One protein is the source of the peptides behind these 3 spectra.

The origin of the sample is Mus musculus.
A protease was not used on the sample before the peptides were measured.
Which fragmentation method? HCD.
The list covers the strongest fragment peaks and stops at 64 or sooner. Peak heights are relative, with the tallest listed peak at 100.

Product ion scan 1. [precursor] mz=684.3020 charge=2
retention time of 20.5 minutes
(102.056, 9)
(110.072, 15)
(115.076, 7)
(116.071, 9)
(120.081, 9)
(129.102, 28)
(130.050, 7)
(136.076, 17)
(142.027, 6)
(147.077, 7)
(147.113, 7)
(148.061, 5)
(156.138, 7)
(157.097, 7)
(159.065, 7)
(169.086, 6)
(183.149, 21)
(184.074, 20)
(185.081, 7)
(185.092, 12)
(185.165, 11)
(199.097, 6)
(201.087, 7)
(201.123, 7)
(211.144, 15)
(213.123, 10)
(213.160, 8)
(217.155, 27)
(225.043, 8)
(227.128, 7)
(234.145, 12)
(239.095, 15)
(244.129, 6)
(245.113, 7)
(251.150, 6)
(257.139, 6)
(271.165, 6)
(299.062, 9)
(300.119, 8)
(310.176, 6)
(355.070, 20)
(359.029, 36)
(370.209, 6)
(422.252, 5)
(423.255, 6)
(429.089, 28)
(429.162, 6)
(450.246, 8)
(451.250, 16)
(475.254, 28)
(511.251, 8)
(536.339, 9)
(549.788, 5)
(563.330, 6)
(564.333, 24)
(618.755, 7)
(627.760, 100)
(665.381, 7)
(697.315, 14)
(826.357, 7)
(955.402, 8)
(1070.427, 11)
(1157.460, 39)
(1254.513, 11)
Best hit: LPSDEEGENYSK
Probability correct: 0.99
Not ruled out: none found
Assigned peaks: 102.056 [immonium E]; 129.102 [y1-H2O+]; 136.076 [immonium Y]; 147.113 [y1+]; 183.149 [a2+]; 211.144 [b2+]; 234.145 [y2+]; 300.119 [internal PSD]; 429.162 [internal PSDE]; 511.251 [y4+]; 618.755 [y11-H2O++]; 627.760 [y11++]; 697.315 [y6+]; 826.357 [y7+]; 955.402 [y8+]; 1070.427 [y9+]; 1157.460 [y10+]; 1254.513 [y11+]

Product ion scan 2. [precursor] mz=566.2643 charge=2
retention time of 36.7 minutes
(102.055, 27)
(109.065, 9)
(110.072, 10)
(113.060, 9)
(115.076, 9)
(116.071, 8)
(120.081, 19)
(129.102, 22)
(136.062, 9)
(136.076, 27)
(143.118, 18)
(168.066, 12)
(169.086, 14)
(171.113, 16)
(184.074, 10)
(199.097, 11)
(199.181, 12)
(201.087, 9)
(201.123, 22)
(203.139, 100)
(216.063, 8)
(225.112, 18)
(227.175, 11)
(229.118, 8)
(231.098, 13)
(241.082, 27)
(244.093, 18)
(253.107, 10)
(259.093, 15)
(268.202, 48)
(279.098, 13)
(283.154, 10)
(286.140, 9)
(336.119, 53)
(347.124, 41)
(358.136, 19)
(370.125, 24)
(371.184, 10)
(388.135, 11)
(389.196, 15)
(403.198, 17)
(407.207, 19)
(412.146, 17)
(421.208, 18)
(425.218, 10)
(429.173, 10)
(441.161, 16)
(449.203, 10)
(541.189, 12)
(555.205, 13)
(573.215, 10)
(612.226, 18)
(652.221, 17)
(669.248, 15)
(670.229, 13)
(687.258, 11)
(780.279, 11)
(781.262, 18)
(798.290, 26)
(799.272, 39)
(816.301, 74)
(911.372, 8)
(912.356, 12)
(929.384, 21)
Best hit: EEEANGGEILA
Probability correct: 0.99
Not ruled out: none found
Assigned peaks: 102.055 [a1+]; 199.181 [internal IL-CO]; 201.087 [internal EA]; 203.139 [y2+]; 227.175 [internal IL]; 231.098 [a2+]; 241.082 [b2-H2O+]; 244.093 [internal GGE]; 259.093 [b2+]; 358.136 [internal NGGE]; 370.125 [b3-H2O+]; 388.135 [b3+]; 441.161 [b4-H2O+]; 555.205 [b5-H2O+]; 573.215 [b5+]; 612.226 [b6-H2O+]; 669.248 [b7-H2O+]; 670.229 [b7-NH3+]; 687.258 [b7+]; 798.290 [b8-H2O+]; 799.272 [b8-NH3+]; 816.301 [b8+]; 911.372 [b9-H2O+]; 912.356 [b9-NH3+]; 929.384 [b9+]

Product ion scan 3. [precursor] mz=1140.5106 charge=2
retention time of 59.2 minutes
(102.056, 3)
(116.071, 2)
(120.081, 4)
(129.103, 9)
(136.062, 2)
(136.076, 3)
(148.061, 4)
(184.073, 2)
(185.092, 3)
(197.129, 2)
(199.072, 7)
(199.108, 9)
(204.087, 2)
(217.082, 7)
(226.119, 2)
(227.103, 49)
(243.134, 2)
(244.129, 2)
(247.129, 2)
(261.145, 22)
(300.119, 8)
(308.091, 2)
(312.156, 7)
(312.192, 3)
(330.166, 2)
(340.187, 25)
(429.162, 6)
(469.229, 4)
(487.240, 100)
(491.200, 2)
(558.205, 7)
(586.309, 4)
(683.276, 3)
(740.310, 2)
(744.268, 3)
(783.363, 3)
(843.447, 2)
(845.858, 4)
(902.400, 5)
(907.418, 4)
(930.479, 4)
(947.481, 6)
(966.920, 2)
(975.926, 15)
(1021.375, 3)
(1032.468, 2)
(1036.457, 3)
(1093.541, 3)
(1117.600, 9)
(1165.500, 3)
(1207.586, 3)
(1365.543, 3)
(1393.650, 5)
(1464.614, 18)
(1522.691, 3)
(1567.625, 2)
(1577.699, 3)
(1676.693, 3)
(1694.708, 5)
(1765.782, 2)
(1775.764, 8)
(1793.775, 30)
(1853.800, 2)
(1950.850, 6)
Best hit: ESLPSDEEGENYSKEVPEIE
Probability correct: 0.99
Not ruled out: none found
Assigned peaks: 102.056 [a1+]; 136.076 [immonium Y]; 148.061 [y1+]; 185.092 [internal PS]; 197.129 [internal VP]; 199.072 [b2-H2O+]; 199.108 [internal PE-CO]; 217.082 [b2+]; 227.103 [internal PE]; 243.134 [y2-H2O+]; 261.145 [y2+]; 300.119 [internal PSD]; 312.156 [b3-H2O+]; 330.166 [b3+]; 340.187 [internal PEI]; 429.162 [internal PSDE]; 469.229 [y4-H2O+]; 487.240 [y4+]; 558.205 [internal PSDEE]; 586.309 [y5+]; 740.310 [b7-H2O+]; 843.447 [y7+]; 930.479 [y8+]; 966.920 [y17-H2O++]; 975.926 [y17++]; 1032.468 [y18++]; 1093.541 [y9+]; 1207.586 [y10+]; 1393.650 [y12+]; 1522.691 [y13+]; 1676.693 [b15-H2O+]; 1694.708 [b15+]; 1765.782 [a16+]; 1775.764 [b16-H2O+]; 1793.775 [b16+]; 1853.800 [y16+]; 1950.850 [y17+]

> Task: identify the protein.
Proenkephalin-A (Penk, P22005).

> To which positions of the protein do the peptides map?
EEEANGGEILA (123-133), ESLPSDEEGENYSKEVPEIE (240-259), LPSDEEGENYSK (242-253).

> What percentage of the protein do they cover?
31 of 268 residues; coverage 12%.